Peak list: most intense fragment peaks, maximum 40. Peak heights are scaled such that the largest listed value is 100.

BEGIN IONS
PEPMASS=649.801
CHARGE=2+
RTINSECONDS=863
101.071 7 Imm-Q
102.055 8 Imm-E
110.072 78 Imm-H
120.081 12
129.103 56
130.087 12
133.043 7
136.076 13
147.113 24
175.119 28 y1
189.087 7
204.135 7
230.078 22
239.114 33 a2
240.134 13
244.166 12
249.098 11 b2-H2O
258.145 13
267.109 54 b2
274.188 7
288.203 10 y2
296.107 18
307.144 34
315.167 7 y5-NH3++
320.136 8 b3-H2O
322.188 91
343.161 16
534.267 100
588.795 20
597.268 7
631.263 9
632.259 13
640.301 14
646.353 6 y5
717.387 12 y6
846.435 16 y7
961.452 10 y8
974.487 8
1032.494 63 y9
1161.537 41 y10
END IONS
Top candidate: HEADEATQELR [99%]
Mods: none | Formula: C52H83N17O22 | Cleavages seen: 8 of 10 | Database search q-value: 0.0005 | Neutral mass: 1297.587 Da

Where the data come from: The specimen is from Actinia fragacea. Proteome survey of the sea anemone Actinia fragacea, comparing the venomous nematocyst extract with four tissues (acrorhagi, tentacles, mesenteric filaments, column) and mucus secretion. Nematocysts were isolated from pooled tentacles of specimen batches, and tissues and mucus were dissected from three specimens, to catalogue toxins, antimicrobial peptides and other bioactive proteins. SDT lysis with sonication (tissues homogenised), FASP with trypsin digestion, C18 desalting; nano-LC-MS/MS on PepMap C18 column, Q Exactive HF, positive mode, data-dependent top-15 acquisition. Sample conditions: extract: SDT buffer protein extract, trypsin digest. The sample was digested using trypsin. Acquisition details: instrument Q Exactive HF, fragmentation HCD.